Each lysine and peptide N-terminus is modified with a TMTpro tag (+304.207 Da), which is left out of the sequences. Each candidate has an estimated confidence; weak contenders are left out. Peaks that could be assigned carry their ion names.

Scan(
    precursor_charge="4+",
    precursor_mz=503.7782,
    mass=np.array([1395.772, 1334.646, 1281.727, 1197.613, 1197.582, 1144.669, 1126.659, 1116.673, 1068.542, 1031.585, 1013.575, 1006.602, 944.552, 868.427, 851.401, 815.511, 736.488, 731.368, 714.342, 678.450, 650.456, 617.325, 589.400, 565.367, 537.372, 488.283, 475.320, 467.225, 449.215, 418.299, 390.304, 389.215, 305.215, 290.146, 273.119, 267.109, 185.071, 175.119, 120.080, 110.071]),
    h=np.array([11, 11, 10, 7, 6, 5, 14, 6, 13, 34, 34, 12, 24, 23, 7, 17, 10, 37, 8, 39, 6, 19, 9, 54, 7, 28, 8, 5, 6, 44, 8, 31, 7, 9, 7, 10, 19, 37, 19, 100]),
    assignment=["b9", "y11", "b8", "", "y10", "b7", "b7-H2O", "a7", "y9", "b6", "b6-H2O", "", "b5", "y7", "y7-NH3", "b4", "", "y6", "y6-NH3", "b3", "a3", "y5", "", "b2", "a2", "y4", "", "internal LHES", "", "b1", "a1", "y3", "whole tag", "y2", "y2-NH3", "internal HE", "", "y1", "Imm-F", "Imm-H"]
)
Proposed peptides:
* LFLHESIHNEVVDR | 0.99
Modifications: only the fixed ones; Elemental formula: C84[13C]7H143N23[15N]2O26; Cleavages seen: 13 of 13; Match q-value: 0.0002; Source protein: Alpha-aminoadipic semialdehyde dehydrogenase (Aldh7a1, Q9DBF1); Observed mass: 2011.084 Da

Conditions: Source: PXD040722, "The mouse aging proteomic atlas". Biological source: Mus musculus. Sample conditions: strain: C57BL/6J; genotype: wild type; mixed in run: ages 6, 15, 24 and 30 months. Enzyme: trypsin. Data acquired on Orbitrap Fusion Lumos.